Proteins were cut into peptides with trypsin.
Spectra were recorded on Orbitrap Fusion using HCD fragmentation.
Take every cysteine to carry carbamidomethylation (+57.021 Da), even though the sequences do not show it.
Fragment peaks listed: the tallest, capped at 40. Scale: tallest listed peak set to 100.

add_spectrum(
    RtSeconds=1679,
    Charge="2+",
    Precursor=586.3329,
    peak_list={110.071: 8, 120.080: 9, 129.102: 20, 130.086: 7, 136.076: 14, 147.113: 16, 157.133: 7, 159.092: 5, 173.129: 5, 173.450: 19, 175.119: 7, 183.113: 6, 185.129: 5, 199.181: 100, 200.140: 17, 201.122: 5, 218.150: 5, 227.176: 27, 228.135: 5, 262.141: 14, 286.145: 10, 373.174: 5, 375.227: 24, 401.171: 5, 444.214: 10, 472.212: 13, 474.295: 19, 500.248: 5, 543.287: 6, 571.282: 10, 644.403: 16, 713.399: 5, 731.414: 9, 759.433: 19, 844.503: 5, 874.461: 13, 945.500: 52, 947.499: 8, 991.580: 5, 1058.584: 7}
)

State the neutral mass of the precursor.
1170.651 Da [(m/z − 1.00728) × 2].

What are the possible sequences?
IIADN[Deamidated]GIVLDK 0.99

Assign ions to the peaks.
129.10 y1-H2O
130.09 y1-NH3
147.11 y1
157.13 internal IA-CO
185.13 internal IA
199.18 a2
227.18 b2
262.14 y2
375.23 y3
401.17 internal DN[Deamidated]GI
474.30 y4
644.40 y6
759.43 y7
874.46 y8
945.50 y9
1058.58 y10

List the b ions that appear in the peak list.
b2.

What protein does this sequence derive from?
Methyltransferase domain-containing protein (HMPREF0397_1389, D5RDV4), residues 311 to 321.